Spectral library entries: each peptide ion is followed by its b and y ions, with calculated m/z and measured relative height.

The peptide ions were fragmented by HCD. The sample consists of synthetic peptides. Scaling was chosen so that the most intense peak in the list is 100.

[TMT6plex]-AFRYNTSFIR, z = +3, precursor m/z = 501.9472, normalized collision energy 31
1216.631; 9% b8 / 1069.563; 4% b7
900.457; 15% y7 / 767.440; 2% b4
737.394; 15% y6 / 665.361; 48% b9²⁺
623.351; 23% y5 / 608.819; 100% b8²⁺
602.317; 7% y9²⁺ / 535.285; 41% b7²⁺
528.783; 2% y8²⁺ / 522.303; 30% y4
491.769; 6% b6²⁺ / 448.276; 13% b2
441.245; 5% b5²⁺ / 435.271; 18% y3
384.224; 2% b4²⁺ / 312.179; 1% y5²⁺
302.692; 25% b3²⁺ / 301.207; 12% b1
288.203; 8% y2 / 175.119; 94% y1

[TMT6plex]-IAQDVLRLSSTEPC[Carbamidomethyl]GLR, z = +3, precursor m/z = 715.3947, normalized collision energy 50
1119.546; 8% y10 / 1006.462; 11% y9
919.430; 5% y8 / 901.465; 2% y16²⁺
869.529; 6% b6 / 832.398; 4% y7
756.445; 19% b5 / 744.404; 2% y13²⁺
731.350; 3% y6 / 707.417; 2% b11²⁺
657.377; 100% b4 / 656.893; 1% b10²⁺
613.377; 1% b9²⁺ / 602.308; 43% y5
560.277; 1% y10²⁺ / 542.350; 16% b3
513.319; 3% b7²⁺ / 505.255; 4% y4
414.291; 26% b2 / 345.224; 8% y3
343.254; 38% b1 / 288.203; 4% y2
175.119; 61% y1

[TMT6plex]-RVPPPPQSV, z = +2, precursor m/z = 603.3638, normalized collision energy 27
1001.609; 7% b7 / 820.456; 3% y8
776.498; 5% b5 / 721.388; 27% y7
679.445; 7% b4 / 624.335; 13% y6
582.393; 3% b3 / 544.824; 60% b8²⁺
527.282; 21% y5 / 501.308; 100% b7²⁺
485.340; 29% b2 / 437.279; 22% b6²⁺
430.230; 8% y4 / 388.753; 59% b5²⁺
386.271; 15% b1 / 340.226; 16% b4²⁺
205.118; 15% y2 / 118.086; 1% y1

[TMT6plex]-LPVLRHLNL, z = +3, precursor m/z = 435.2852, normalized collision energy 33
808.561; 3% b5 / 765.473; 3% y6
652.389; 3% y5 / 586.877; 33% b8²⁺
539.375; 11% b3 / 529.855; 34% b7²⁺
481.301; 1% y8²⁺ / 473.313; 100% b6²⁺
440.307; 2% b2 / 404.784; 44% b5²⁺
343.254; 50% b1 / 246.145; 8% y2
132.102; 10% y1

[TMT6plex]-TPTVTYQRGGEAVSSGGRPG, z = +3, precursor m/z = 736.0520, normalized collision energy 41
1314.651; 5% y14 / 1030.491; 51% y12
1020.556; 6% b7 / 1017.532; 8% b18²⁺
973.470; 15% y11 / 939.481; 36% b17²⁺
938.469; 68% y19²⁺ / 916.448; 21% y10
910.971; 6% b16²⁺ / 892.498; 11% b6
889.943; 8% y18²⁺ / 839.419; 17% y17²⁺
838.944; 10% b14²⁺ / 795.428; 13% b13²⁺
789.885; 8% y16²⁺ / 787.406; 34% y9
745.894; 20% b12²⁺ / 739.361; 9% y15²⁺
729.434; 34% b5 / 716.369; 28% y8
710.375; 20% b11²⁺ / 628.387; 32% b4
617.300; 40% y7 / 593.800; 6% y13²⁺
530.268; 11% y6 / 529.318; 31% b3
443.236; 11% y5 / 386.215; 6% y4
331.218; 94% b1 / 329.193; 5% y3
309.154; 4% y7²⁺ / 173.092; 100% y2

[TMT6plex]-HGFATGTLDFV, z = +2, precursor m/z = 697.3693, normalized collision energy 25
1129.584; 11% b9 / 1014.557; 4% b8
901.473; 4% b7 / 800.425; 2% b6
743.404; 4% b5 / 642.356; 7% b4
638.830; 14% b10²⁺ / 571.319; 3% b3
565.296; 100% b9²⁺ / 507.782; 4% b8²⁺
493.266; 1% y4 / 451.240; 10% b7²⁺
400.716; 2% b6²⁺ / 380.182; 2% y3
367.229; 2% b1 / 265.155; 12% y2

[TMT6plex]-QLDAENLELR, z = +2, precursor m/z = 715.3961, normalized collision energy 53
900.462; 4% b6 / 844.452; 3% y7
786.419; 8% b5 / 657.377; 16% b4
644.373; 3% y5 / 586.340; 63% b3
471.313; 16% b2 / 417.246; 3% y3
358.229; 69% b1 / 288.203; 43% y2
175.119; 100% y1

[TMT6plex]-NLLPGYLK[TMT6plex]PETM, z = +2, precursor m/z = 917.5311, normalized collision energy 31
1490.849; 1% y11 / 1377.765; 4% y10
1357.861; 2% b8 / 1264.681; 36% y9
1167.628; 2% y8 / 1110.607; 2% y7
1000.603; 4% b7 / 947.543; 4% y6
887.519; 4% b6 / 843.006; 7% b11²⁺
834.459; 9% y5 / 792.482; 14% b10²⁺
724.456; 2% b5 / 679.434; 51% b8²⁺
667.434; 1% b4 / 632.844; 4% y9²⁺
570.381; 100% b3 / 477.201; 7% y4
457.297; 56% b2 / 344.213; 21% b1

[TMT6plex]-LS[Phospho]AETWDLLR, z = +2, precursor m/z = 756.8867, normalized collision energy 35
1338.654; 2% b9 / 1225.570; 4% b8
1170.519; 2% y9 / 1112.486; 17% b7
1003.521; 29% y8 / 932.484; 8% y7
811.380; 2% b5 / 803.441; 22% y6
710.332; 7% b4 / 702.393; 7% y5
581.290; 2% b3 / 516.314; 7% y4
510.253; 7% b2 / 401.287; 100% y3
343.254; 36% b1 / 288.203; 8% y2
175.119; 58% y1

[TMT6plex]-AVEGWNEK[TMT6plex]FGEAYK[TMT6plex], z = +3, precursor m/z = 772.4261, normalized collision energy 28
1015.505; 1% b7 / 1008.036; 1% y13²⁺
970.501; 1% b13²⁺ / 958.501; 1% y12²⁺
943.509; 1% y6 / 893.980; 1% y11²⁺
888.970; 1% b12²⁺ / 886.462; 1% b6
865.469; 1% y10²⁺ / 853.451; 1% b11²⁺
796.440; 1% y5 / 788.930; 1% b10²⁺
772.419; 100% b5 / 760.419; 1% b9²⁺
739.419; 1% y4 / 715.408; 1% y8²⁺
686.885; 1% b8²⁺ / 650.887; 1% y7²⁺
610.376; 1% y3 / 586.340; 1% b4
539.339; 1% y2 / 529.318; 1% b3
400.276; 1% b2 / 376.276; 1% y1
301.207; 1% b1